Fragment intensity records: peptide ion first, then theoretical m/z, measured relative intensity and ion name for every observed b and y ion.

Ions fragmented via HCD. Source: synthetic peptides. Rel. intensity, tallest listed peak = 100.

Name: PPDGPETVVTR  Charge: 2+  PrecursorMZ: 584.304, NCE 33
175.1190 10 y1
195.1128 3 b2
276.1666 4 y2
310.1397 10 b3
367.1612 6 b4
375.2350 6 y3
401.2269 6 y7(2+)
429.7376 3 y8(2+)
474.3035 6 y4
535.7775 100 y10(2+)
575.3511 12 y5
593.2566 2 b6
694.3043 2 b7
704.3937 5 y6
793.3727 5 b8
801.4465 17 y7
858.4680 56 y8
892.4411 5 b9
973.4949 44 y9
993.4888 2 b10
1070.5476 50 y10

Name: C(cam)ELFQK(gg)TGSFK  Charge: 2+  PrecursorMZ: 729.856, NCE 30
147.1128 10 y1
290.0805 100 b2
294.1812 8 y2
381.2133 8 y3
403.1646 62 b3
438.2347 19 y4
455.2431 2 y7(2+)
528.7773 7 y8(2+)
539.2824 34 y5
550.2330 9 b4
585.3193 8 y9(2+)
649.8406 1 y10(2+)
678.2916 4 b5
781.4203 39 y6
909.4789 36 y7
920.4294 4 b6
1056.5472 68 y8
1169.6313 42 y9
1298.6740 3 y10
1312.5990 1 b10

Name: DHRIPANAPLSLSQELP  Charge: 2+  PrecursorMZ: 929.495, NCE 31
116.0706 19 y1
229.1547 10 y2
253.0931 15 b2
409.1942 14 b3
438.2278 9 b8(2+)
522.2783 26 b4
543.2961 10 b10(2+)
586.8122 22 b11(2+)
643.3542 10 b12(2+)
686.8702 15 b13(2+)
690.3682 7 b6
750.8995 21 b14(2+)
804.4111 8 b7
815.4208 100 b15(2+)
871.9810 40 y16(2+)
875.4482 52 b8
1085.5851 14 b10
1285.7012 15 b12

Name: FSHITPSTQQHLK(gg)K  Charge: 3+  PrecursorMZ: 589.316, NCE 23
147.1128 7 y1
235.1077 5 b2
243.1290 2 b4(2+)
320.2005 3 y4(2+)
372.1666 36 b3
384.2298 3 y5(2+)
389.2507 5 y2
485.2507 29 b4
498.7829 3 y7(2+)
500.2484 5 b9(2+)
502.3347 10 y3
542.2989 2 y8(2+)
586.2984 15 b5
590.8253 58 y9(2+)
632.8071 7 b11(2+)
639.3937 14 y4
641.3491 100 y10(2+)
689.3491 5 b12(2+)
697.8912 51 y11(2+)
766.4206 15 y12(2+)
767.4523 8 y5
809.9366 3 y13(2+)
810.4181 15 b13(2+)
871.4308 2 b8
999.4894 3 b9
1127.5480 3 b10
1180.6433 2 y9

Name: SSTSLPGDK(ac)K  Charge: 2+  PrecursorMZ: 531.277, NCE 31
147.1128 2 y1
175.0713 4 b2
276.1190 1 b3
293.6634 4 y5(2+)
317.2183 11 y2
350.2054 1 y6(2+)
363.1510 2 b4
432.2453 2 y3
458.2245 9 b9(2+)
476.2351 2 b5
489.2668 5 y4
586.3195 100 y5
699.4036 9 y6
786.4356 12 y7
887.4833 5 y8

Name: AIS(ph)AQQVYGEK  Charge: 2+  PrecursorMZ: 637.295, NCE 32
147.1128 14 y1
185.1284 17 b2
276.1554 7 y2
333.1768 39 y3
352.1268 7 b3
426.2165 2 y7(2+)
496.2402 100 y4
551.2225 2 b5
595.3086 30 y5
679.2811 2 b6
723.3672 42 y6
851.4258 38 y7
922.4629 19 y8
1089.4612 23 y9

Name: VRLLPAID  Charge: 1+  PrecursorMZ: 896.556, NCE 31
256.1768 15 b2
369.2609 11 b3
415.2187 79 y4
482.3449 47 b4
650.4348 23 b6
763.5189 100 b7

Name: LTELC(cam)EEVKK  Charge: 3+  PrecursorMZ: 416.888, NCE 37
147.1128 72 y1
215.1390 100 b2
275.2078 78 y2
344.1816 11 b3
374.2762 36 y3
396.6996 12 y6(2+)
453.2417 6 y7(2+)
503.3188 25 y4
632.3614 38 y5
792.3920 67 y6
905.4761 31 y7
1034.5187 4 y8

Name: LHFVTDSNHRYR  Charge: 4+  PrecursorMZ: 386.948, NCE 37
175.1190 48 y1
247.6453 4 y3(2+)
251.1503 100 b2
278.1440 2 y6(3+)
316.1748 16 y4(2+)
338.1823 24 y2
373.1963 10 y5(2+)
398.2187 82 b3
416.7123 73 y6(2+)
474.2257 29 y7(2+)
494.2834 2 y3
497.2871 6 b4
524.7496 17 y8(2+)
574.2838 3 y9(2+)

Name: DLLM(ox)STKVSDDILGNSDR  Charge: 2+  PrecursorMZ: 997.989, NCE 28
175.1190 40 y1
229.1183 35 b2
342.2024 37 b3
377.1779 6 y3
489.2378 27 b4
491.2209 6 y4
548.2423 44 y5
661.3264 34 y6
677.3174 8 b6
753.8734 11 y14(2+)
774.4105 60 y7
827.3911 40 y15(2+)
883.9331 27 y16(2+)
889.4374 58 y8
904.4808 47 b8
940.4751 31 y17(2+)
1004.4644 11 y9
1091.4963 100 y10
1106.5398 23 b10
1190.5648 69 y11
1221.5668 13 b11
1318.6598 29 y12
1419.7074 21 y13
1506.7395 21 y14

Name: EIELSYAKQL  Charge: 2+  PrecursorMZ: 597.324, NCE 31
132.1019 22 y1
243.1339 100 b2
260.1605 27 y2
372.1765 44 b3
388.2554 53 y3
459.2926 40 y4
622.3559 42 y5
709.3879 87 y6
822.4720 44 y7
934.4880 20 b8
951.5146 51 y8

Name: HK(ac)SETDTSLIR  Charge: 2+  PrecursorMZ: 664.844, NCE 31
175.1190 9 y1
288.2030 1 y2
308.1717 57 b2
395.2037 2 b3
488.3191 2 y4
524.2463 2 b4
589.3668 21 y5
596.3144 5 y10(2+)
704.3937 4 y6
740.3210 6 b6
805.4414 12 y7
928.4007 2 b8
934.4840 13 y8
1021.5161 100 y9
1041.4847 2 b9
1154.5688 2 b10
1191.6216 35 y10

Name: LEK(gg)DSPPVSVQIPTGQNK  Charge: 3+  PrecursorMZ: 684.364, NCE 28
147.1128 2 y1
243.1339 5 b2
261.1557 3 y2
322.6718 12 y6(2+)
379.2138 2 y7(2+)
392.6954 6 b6(2+)
441.2218 7 b7(2+)
446.2358 4 y4
485.2718 3 b3
490.7560 3 b8(2+)
534.2720 7 b9(2+)
547.2834 5 y5
583.8062 4 b10(2+)
600.2988 3 b4
634.3539 2 y12(2+)
644.3362 100 y6
647.8355 7 b11(2+)
682.8802 3 y13(2+)
687.3308 7 b5
704.3776 4 b12(2+)
757.4203 22 y7
784.3835 5 b6
881.4363 1 b7
885.4789 15 y8
980.5048 11 b8
984.5472 3 y9
1067.5367 8 b9
1071.5793 8 y10
1166.6052 6 b10
1267.7004 2 y12
1294.6637 6 b11
1407.7478 3 b12